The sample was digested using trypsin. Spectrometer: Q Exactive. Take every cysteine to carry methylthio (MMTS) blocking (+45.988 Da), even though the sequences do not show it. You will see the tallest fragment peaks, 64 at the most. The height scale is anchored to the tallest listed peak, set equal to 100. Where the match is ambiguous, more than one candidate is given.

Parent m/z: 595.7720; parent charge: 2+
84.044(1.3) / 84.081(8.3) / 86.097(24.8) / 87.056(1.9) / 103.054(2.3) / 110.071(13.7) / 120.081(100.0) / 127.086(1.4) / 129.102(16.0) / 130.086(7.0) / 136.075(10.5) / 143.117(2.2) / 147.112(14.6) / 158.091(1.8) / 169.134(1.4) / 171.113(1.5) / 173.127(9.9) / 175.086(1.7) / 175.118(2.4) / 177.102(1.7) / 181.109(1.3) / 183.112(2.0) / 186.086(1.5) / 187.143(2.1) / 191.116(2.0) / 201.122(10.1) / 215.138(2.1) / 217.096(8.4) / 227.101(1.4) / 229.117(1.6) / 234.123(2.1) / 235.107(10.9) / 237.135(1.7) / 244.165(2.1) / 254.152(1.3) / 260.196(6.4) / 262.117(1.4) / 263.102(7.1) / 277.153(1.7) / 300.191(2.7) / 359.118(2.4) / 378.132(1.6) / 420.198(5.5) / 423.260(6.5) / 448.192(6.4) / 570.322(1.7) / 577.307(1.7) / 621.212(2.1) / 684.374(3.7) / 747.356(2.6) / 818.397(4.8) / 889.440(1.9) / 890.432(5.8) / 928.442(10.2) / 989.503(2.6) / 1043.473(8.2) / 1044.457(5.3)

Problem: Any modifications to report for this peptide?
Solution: No reportable modification.

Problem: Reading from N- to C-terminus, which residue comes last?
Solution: Lysine, K.

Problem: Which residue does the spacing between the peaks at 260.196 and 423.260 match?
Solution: The distance between the peaks is 163.064, which fits the residue mass of tyrosine (Y), 163.063.

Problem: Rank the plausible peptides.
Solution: {"FDDENFYLK": "99%"}

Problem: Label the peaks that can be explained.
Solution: 120.081 is Imm-F, 86.097 is Imm-L/I, 129.102 is y1-H2O, 147.112 is y1, 235.107 is a2, 136.075 is Imm-Y, 928.442 is y7, 84.081 is Imm-K-NH3, 1043.473 is y8, 263.102 is b2, 130.086 is y1-NH3, 423.260 is y3, 260.196 is y2, 684.374 is y5, 359.118 is internal DEN, 621.212 is b5, 234.123 is internal NF-CO, 87.056 is Imm-N, 570.322 is y4, 277.153 is y4-NH3++, 378.132 is b3, 262.117 is internal NF, 84.044 is Imm-E-H2O

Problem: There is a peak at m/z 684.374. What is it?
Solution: m/z 684.374 is assigned as y5, that is, the last 5 residues (NFYLK), charge 1+.

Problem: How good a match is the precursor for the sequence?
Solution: The m/z should be 595.7719 in theory, so the error is +0.2 ppm.